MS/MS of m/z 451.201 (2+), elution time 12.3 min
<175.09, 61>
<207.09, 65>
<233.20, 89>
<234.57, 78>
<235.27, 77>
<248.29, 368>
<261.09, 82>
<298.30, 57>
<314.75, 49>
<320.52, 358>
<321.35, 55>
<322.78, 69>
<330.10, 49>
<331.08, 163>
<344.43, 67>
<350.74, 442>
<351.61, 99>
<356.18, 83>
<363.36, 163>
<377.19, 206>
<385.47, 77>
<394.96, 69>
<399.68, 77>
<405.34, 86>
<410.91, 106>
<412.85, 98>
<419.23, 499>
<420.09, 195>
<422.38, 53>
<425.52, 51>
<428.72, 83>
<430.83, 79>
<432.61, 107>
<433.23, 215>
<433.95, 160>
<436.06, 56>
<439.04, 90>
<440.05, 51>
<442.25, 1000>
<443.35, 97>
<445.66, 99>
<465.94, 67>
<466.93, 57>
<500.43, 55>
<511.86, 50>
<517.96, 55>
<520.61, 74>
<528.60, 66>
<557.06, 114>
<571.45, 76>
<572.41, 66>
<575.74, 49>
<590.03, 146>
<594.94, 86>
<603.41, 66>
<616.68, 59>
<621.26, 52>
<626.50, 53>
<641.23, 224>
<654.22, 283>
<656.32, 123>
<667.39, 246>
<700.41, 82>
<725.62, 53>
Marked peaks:
a2	233.20
y2	248.29
b2	261.09
y3	363.36
p-H2O²⁺	442.25
y5	641.23
b5	654.22
Suggested sequence: M[Oxidation]IDYDTK, 85%; or anything else, 15%
Modified residues: oxidation on M1 | Chemical formula: C38H60N8O15S | Share of listed intensity explained: 27% | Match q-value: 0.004 | Protein match: 2,3-bisphosphoglycerate-independent phosphoglycerate mutase (gpmI, A0A4P9CB31) | Location: 448-454 | Observed mass: 900.387 Da

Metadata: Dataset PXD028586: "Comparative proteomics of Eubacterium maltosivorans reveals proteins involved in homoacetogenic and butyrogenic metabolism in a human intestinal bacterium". Material from Eubacterium maltosivorans was analysed. Experimental condition: material: cells; time: late exponential phase. Digested with trypsin. Measured on LTQ Orbitrap (CID). Expect fragment mass errors of up to 0.5 m/z.